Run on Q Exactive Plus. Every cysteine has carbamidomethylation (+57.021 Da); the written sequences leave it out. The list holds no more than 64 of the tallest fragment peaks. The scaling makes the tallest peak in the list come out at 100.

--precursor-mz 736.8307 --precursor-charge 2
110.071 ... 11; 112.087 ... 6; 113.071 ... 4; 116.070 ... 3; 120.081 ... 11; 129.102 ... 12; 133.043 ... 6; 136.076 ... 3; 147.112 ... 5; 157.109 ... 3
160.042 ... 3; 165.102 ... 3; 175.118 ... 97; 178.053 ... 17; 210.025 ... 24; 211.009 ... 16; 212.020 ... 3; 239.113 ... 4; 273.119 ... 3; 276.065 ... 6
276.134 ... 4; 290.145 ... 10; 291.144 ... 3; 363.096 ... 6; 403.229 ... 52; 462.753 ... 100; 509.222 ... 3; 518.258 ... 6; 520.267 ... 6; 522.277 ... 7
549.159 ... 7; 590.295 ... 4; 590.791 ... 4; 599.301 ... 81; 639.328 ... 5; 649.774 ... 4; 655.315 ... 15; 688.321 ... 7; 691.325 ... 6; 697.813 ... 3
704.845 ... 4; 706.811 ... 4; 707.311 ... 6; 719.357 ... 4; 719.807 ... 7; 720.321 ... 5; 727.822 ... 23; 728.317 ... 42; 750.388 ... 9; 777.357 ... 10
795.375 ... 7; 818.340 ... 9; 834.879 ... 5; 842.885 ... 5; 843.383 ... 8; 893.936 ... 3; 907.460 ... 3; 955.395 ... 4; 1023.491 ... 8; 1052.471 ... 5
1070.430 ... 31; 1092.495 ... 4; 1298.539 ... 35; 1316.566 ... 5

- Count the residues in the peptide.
  Residues: 12.

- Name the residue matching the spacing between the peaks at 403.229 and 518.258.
  With a residue mass of 115.027, aspartate (D) matches the gap of 115.029.

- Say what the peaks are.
  110.07 = immonium H; 112.09 = immonium R-NH3; 133.04 = a1; 157.11 = y1-H2O; 175.12 = y1; 273.12 = y2-NH3; 276.07 = b2; 290.15 = y2; 291.14 = y2 M+1; 363.10 = b3; 403.23 = y3; 462.75 = y7^2; 518.26 = y4; 520.27 = y8^2; 522.28 = internal DLRH; 549.16 = b5; 590.30 = y10-H2O^2; 590.79 = y10-NH3^2; 599.30 = y10^2; 649.77 = b11^2; 655.32 = y5; 727.82 = precursor-H2O^2; 728.32 = precursor-NH3^2; 818.34 = b7; 955.40 = b8; 1070.43 = b9; 1298.54 = b11

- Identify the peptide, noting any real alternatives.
  CDSADLRHDIDR - 99%

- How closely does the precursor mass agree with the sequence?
  We calculate m/z 736.8310, so the error is -0.4 ppm.